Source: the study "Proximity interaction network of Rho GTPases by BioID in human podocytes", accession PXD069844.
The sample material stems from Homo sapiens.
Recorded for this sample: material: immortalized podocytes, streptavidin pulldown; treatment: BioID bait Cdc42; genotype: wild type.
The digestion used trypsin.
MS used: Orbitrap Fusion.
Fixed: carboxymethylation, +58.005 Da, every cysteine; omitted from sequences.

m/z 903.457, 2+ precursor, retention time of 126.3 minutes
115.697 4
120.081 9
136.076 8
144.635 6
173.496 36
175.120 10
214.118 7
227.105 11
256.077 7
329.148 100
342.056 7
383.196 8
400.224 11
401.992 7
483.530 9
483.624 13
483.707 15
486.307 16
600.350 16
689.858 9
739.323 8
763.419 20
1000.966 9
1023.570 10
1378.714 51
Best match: VNDVPEEFLYNPLTR, very high
Molecular formula: C82H124N20O26
Matched intensity: 65%
Measured neutral mass: 1804.899 Da
Order not fixed by the main ion series: V1-N2, P5-E7, F8-L9, P12-T14
Annotated peaks: 120.08 immonium F, 136.08 immonium Y, 175.12 y1, 214.12 b2, 227.11 int(PE), 329.15 b3, 486.31 y4, 600.35 y5, 689.86 y11^2+, 763.42 y6, 1023.57 y8, 1378.71 y11